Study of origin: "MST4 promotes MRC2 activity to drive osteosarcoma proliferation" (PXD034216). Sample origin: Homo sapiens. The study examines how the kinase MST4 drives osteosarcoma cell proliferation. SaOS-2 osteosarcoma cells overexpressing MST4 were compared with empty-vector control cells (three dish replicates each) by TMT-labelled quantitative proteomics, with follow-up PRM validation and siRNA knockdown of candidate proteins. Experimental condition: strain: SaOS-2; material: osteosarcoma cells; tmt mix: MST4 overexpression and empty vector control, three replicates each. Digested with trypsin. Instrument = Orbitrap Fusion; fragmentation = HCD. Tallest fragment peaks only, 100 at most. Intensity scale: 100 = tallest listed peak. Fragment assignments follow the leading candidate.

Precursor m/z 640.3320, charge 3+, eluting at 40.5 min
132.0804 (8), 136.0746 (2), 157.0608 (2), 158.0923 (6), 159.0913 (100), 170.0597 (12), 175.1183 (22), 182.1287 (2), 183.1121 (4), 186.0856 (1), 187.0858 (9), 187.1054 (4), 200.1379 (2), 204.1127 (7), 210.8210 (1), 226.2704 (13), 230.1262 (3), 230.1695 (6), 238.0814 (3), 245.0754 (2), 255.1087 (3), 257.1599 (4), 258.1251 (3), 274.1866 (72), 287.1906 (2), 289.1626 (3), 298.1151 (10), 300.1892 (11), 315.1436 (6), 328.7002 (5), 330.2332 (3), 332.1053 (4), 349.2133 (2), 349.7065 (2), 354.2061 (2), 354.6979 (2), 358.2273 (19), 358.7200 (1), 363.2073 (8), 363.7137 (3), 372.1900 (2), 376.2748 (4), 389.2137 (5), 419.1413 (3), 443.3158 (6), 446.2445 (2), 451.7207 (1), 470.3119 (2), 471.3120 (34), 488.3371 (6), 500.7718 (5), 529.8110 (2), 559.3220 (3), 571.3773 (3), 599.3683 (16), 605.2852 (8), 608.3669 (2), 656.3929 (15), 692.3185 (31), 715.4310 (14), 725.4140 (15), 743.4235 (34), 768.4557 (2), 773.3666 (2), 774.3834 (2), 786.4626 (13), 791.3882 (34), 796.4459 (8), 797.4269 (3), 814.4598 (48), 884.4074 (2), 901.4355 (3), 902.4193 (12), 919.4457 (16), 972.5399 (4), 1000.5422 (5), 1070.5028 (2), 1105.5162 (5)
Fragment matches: y1+ +R at 175.12; y2+ +V at 274.19; y3+ +D at 389.21; y5+ +SE at 605.29; y6+ +S at 692.32; y7+ +V at 791.39; y8+ +Q at 919.45; y9+ +W at 1105.52; b1+ +[+229.1629]-G at 287.19; b2+ +A at 358.23; b3+ +L at 471.31; b4+ +Q at 599.37; b5+ +G at 656.39; b6+ +S at 743.42; b7+ +A at 814.46; b8+ +W at 1000.54; y1-NH3+ at 158.09; y2-NH3+ at 257.16; y3-NH3+ at 372.19; y8-H2O+ at 901.44; y8-NH3+ at 902.42; b6-H2O+ at 725.41; b7-H2O+ at 796.45; b7-NH3+ at 797.43; a2+ at 330.23; a3+ at 443.32; a4+ at 571.38; a6+ at 715.43; a7+ at 786.46; a8+ at 972.54; internal QG at 186.09; internal VS at 187.11; internal AW-CO at 230.13; internal ED at 245.08; internal AW at 258.13; internal WQ at 315.14; internal SED at 332.11; internal SSED at 419.14; W immonium at 159.09; cleaved tag at 230.17
Proposed peptide: [+229.1629]-GALQGSAWQVSSEDVR
Chance of being right: 0.99
Next best: n/a
PTMs: a TMT 6/10/11-plex tag on the N-terminus
Monoisotopic mass: 1917.9747 Da
Cleavages seen: 14 of 15
Protein: Ribosomal biogenesis protein LAS1L (LAS1L, Q9Y4W2)
Position in protein: 631-646
Species: Homo sapiens
Observed mass: 1917.974 Da
Order not shown by the fragments: S12-E13